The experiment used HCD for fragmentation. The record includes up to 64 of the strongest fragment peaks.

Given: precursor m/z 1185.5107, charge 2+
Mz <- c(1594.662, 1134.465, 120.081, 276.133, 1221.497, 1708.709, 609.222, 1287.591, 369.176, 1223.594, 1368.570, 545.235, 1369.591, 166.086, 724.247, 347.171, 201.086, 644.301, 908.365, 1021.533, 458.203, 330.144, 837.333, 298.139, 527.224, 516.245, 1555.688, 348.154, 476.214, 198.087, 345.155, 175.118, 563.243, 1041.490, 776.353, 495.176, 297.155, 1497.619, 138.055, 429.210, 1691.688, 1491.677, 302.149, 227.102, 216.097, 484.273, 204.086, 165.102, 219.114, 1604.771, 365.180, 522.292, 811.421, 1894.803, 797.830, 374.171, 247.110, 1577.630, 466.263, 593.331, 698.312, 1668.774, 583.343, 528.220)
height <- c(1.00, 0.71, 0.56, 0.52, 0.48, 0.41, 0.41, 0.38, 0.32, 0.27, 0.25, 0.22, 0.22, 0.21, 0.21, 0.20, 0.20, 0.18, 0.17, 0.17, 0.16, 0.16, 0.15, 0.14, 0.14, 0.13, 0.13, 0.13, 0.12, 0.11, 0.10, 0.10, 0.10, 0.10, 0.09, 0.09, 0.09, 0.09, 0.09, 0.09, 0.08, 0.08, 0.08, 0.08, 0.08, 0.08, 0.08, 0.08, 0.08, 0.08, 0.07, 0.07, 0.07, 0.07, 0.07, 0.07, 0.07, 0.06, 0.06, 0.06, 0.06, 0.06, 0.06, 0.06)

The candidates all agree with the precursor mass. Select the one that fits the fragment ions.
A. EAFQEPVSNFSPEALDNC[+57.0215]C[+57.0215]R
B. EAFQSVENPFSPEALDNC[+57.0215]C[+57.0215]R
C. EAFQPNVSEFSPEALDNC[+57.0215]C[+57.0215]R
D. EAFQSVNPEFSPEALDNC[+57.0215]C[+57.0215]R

D, peptide EAFQSVNPEFSPEALDNC[+57.0215]C[+57.0215]R. Totals of matched b and y ions: 13 for A, 15 for B, 14 for C and 19 for D.

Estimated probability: 99%
Labelled peaks: [(1594.662, "y(13)"), (1134.465, "y(9)"), (120.081, "imm(F)"), (276.133, "internal FQ"), (1221.497, "y(10)"), (1708.709, "y(14)"), (609.222, "y(4)"), (1368.570, "y(11)"), (545.235, "b(5)-H2O"), (724.247, "y(5)"), (347.171, "internal AFQ"), (201.086, "b(2)"), (644.301, "b(6)-H2O"), (908.365, "y(7)"), (458.203, "b(4)-H2O"), (330.144, "b(3)-H2O"), (837.333, "y(6)"), (298.139, "internal PEA"), (348.154, "b(3)"), (476.214, "b(4)"), (198.087, "internal QS-H2O"), (175.118, "y(1)"), (563.243, "b(5)"), (776.353, "b(7)"), (495.176, "y(3)"), (1497.619, "y(12)"), (429.210, "internal QSVN"), (1691.688, "y(14)-NH3"), (227.102, "internal PE"), (216.097, "internal QS"), (219.114, "internal AF"), (1894.803, "y(16)"), (797.830, "y(13)^2"), (374.171, "internal PEF"), (1577.630, "y(13)-NH3")]